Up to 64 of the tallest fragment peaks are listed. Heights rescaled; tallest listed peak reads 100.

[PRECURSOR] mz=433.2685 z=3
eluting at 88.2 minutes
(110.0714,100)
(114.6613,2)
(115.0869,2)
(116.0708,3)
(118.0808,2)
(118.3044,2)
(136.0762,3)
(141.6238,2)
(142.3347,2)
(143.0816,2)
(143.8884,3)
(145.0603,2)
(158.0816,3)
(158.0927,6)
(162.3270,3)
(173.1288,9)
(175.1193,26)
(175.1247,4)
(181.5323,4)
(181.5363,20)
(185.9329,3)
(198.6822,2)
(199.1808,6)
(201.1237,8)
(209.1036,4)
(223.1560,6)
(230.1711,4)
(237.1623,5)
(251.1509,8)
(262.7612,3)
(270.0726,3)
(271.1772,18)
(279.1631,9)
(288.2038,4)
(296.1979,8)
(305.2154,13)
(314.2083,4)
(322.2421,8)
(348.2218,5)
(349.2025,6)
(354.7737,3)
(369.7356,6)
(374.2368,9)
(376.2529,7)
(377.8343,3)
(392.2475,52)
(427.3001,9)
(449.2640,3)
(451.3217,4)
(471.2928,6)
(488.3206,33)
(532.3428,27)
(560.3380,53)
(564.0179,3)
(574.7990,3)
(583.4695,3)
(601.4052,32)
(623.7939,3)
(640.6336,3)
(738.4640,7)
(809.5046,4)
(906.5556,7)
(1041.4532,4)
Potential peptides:
#1 (tmtpro)-SPAHLSLIR - high
Elemental formula: C52[13C]7H101N15[15N]2O15
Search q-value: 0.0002
Protein's organism: Mus musculus
Order not fixed by the main ion series: none
Matched peaks:
* 175.1193 = y(1)
* 288.2038 = y(2)
* 488.3206 = y(4)
* 601.4052 = y(5)
* 738.4640 = y(6)
* 369.7356 = y(6) 2+
* 809.5046 = y(7)
* 906.5556 = y(8)
* 392.2475 = b(1)
* 560.3380 = b(3)
* 349.2025 = b(4) 2+
* 449.2640 = b(6) 2+
* 158.0927 = y(1)-NH3
* 271.1772 = y(2)-NH3
* 471.2928 = b(2)-H2O
* 532.3428 = a(3)
* 173.1288 = int(LS-CO)
* 201.1237 = int(LS)
* 209.1036 = int(AH)
* 223.1560 = int(HL-CO)
* 251.1509 = int(HL)
* 296.1979 = int(LSL-H2O)
* 314.2083 = int(LSL)
* 110.0714 = immonium H
* 305.2154 = whole tag

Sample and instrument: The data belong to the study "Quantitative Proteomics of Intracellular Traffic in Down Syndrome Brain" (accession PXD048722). The specimen is from Mus musculus. Cortex synaptic (Triton-insoluble) fraction; urea/thiourea extraction, barocycler trypsin digestion, TMTpro 16plex labelling, high-pH reversed-phase fractionation with concatenation; nanoLC C18 on Orbitrap Eclipse with FAIMS (CV -45/-60/-75), HCD MS2. The sample: strain: Ts65Dn x B6C3F1 offspring; material: cerebral cortex synaptic fraction; extract: Triton-insoluble synaptic fraction. Cleaved with trypsin.